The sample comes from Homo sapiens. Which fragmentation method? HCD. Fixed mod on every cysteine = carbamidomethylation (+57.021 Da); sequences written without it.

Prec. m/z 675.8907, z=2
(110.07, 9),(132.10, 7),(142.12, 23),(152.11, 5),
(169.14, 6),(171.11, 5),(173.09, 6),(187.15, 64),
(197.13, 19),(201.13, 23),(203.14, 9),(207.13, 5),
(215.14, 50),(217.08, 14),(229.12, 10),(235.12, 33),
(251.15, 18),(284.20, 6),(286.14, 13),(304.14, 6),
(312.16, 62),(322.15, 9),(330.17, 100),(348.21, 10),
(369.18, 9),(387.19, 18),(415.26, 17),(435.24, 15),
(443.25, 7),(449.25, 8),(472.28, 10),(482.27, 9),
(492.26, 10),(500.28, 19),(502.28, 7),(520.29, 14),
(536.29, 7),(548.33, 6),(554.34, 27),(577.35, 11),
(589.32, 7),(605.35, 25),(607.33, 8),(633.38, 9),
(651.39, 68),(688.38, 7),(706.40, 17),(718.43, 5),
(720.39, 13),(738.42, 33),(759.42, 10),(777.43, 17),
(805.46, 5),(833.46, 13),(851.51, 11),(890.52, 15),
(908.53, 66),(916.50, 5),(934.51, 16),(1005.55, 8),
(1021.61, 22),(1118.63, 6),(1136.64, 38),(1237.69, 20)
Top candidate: ITDLGLSPHLTAL [0.99]
Modified residues: none | Formula: C61H103N15O19 | Calculated monoisotopic mass: 1349.7555 Da | Mass error: +8.4 ppm | Matched intensity: 81% | Protein: G-protein coupled receptor 161 (GPR161, Q8N6U8) | Protein positions: 365-377 | Protein's organism: Homo sapiens | Precursor neutral mass: 1349.767 Da | Residues the ladder does not order: L10-T11
Peak assignments:
(110.07, 9) <immonium H>,(132.10, 7) <y1+>,(142.12, 23) <?>,(152.11, 5) <?>,
(169.14, 6) <?>,(171.11, 5) <internal LG>,(173.09, 6) <internal TA>,(187.15, 64) <a2+>,
(197.13, 19) <b2-H2O+>,(201.13, 23) <internal LS>,(203.14, 9) <y2+>,(207.13, 5) <internal PH-CO>,
(215.14, 50) <b2+>,(217.08, 14) <internal TD>,(229.12, 10) <internal DL>,(235.12, 33) <internal PH>,
(251.15, 18) <internal HL>,(284.20, 6) <internal LGL>,(286.14, 13) <internal DLG>,(304.14, 6) <internal SPH-H2O>,
(312.16, 62) <b3-H2O+>,(322.15, 9) <internal SPH>,(330.17, 100) <b3+>,(348.21, 10) <internal PHL>,
(369.18, 9) <?>,(387.19, 18) <internal TDLG>,(415.26, 17) <a4+>,(435.24, 15) <internal LSPH>,
(443.25, 7) <b4+>,(449.25, 8) <internal PHLT>,(472.28, 10) <a5+>,(482.27, 9) <b5-H2O+>,
(492.26, 10) <?>,(500.28, 19) <b5+>,(502.28, 7) <?>,(520.29, 14) <internal PHLTA>,
(536.29, 7) <?>,(548.33, 6) <?>,(554.34, 27) <y5+>,(577.35, 11) <?>,
(589.32, 7) <?>,(605.35, 25) <?>,(607.33, 8) <?>,(633.38, 9) <y6-H2O+>,
(651.39, 68) <y6+>,(688.38, 7) <?>,(706.40, 17) <?>,(718.43, 5) <?>,
(720.39, 13) <?>,(738.42, 33) <y7+>,(759.42, 10) <?>,(777.43, 17) <?>,
(805.46, 5) <?>,(833.46, 13) <?>,(851.51, 11) <y8+>,(890.52, 15) <y9-H2O+>,
(908.53, 66) <y9+>,(916.50, 5) <b9-H2O+>,(934.51, 16) <b9+>,(1005.55, 8) <?>,
(1021.61, 22) <y10+>,(1118.63, 6) <y11-H2O+>,(1136.64, 38) <y11+>,(1237.69, 20) <y12+>